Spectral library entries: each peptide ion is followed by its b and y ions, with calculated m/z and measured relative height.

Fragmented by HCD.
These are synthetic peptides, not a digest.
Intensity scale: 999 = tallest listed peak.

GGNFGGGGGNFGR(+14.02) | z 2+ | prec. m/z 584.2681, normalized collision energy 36
115.0502	110	b2+
189.1346	70	y1+
229.0931	360	b3+
246.1561	60	y2+
376.1616	40	b4+
393.2245	50	y3+
433.1830	30	b5+
507.2674	30	y4+
547.2260	20	b7+
564.2889	80	y5+
621.3104	150	y6+
678.3318	230	y7+
735.3533	470	y8+
792.3748	999	y9+
939.4431	140	y10+

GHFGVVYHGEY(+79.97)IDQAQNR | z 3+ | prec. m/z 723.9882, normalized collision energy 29
175.1190	30	y1+
195.0876	879	b2+
289.1619	20	y2+
342.1561	300	b3+
399.1775	220	b4+
449.2219	60	b8++
477.7327	60	b9++
488.2576	90	y4+
498.2459	70	b5+
542.2540	80	b10++
597.3143	80	b6+
616.3162	240	y5+
663.7688	150	b11++
705.7935	270	y11++
731.3431	140	y6+
760.3777	90	b7+
777.8243	40	b13++
787.3252	180	y12++
836.8594	130	y13++
844.4272	80	y7+
886.3936	70	y14++
897.4366	30	b8+
914.9044	539	y15++
988.4385	999	y16++
1087.4568	90	y8+
1216.4994	30	y9+
1273.5209	270	y10+
1410.5798	40	y11+

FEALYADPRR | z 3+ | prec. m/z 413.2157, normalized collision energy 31
175.1190	200	y1+
214.6400	999	y3++
277.1183	180	b2+
307.6721	10	y5++
348.1554	100	b3+
389.2037	130	y6++
428.2728	250	y3+
445.7458	120	y7++
481.2643	529	y8++
543.2997	10	y4+
545.7856	200	y9++
614.3369	30	y5+
777.4002	30	y6+

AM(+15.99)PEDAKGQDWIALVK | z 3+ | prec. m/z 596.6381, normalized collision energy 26
147.1128	30	y1+
219.0798	180	b2+
246.1812	20	y2+
359.2653	10	y3+
430.3024	20	y4+
614.8561	30	y11++
672.3695	40	y12++
729.4658	20	y6+
736.8908	20	y13++
785.4172	999	y14++
1029.5728	50	y9+

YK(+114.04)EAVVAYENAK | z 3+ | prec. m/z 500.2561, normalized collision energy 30
136.0744	260	Y immonium
147.1128	50	y1+
218.1499	70	y2+
303.6477	20	b4++
312.6530	60	y5++
332.1928	180	y3+
348.1716	40	y6++
353.1819	20	b5++
397.7058	20	y7++
406.2085	50	b2+
461.2354	280	y4+
535.2511	50	b3+
606.2882	270	b4+
624.2988	739	y5+
695.3359	999	y6+
705.3566	859	b5+
794.4043	230	y7+
804.4250	200	b6+
875.4622	40	b7+